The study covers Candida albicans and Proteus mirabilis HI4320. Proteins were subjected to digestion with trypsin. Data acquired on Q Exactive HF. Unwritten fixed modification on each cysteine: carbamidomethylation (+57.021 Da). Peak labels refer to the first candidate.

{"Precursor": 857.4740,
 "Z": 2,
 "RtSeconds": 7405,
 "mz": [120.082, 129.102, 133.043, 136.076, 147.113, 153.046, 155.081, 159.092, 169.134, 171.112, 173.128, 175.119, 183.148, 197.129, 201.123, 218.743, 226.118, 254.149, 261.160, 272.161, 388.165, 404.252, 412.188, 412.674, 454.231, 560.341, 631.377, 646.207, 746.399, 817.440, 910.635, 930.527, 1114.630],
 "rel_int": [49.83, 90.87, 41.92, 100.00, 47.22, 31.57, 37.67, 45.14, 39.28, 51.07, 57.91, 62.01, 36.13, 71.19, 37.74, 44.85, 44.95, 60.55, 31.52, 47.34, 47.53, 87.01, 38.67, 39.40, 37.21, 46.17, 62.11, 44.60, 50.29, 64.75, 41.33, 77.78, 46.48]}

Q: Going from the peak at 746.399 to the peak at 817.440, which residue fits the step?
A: The residue matching the gap of 71.041 is alanine (A), residue mass 71.037.

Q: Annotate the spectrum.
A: y1 = 147.11 | y4 = 404.25 | y6 = 560.34 | y7 = 631.38 | y8 = 746.40 | y9 = 817.44 | y10 = 930.53 | b2 = 171.11 | b3 = 272.16 | y1-H2O = 129.10 | b3-H2O = 254.15 | b5-H2O = 454.23

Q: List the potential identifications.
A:
1) VATAEGALALADAGVSAVK | 99%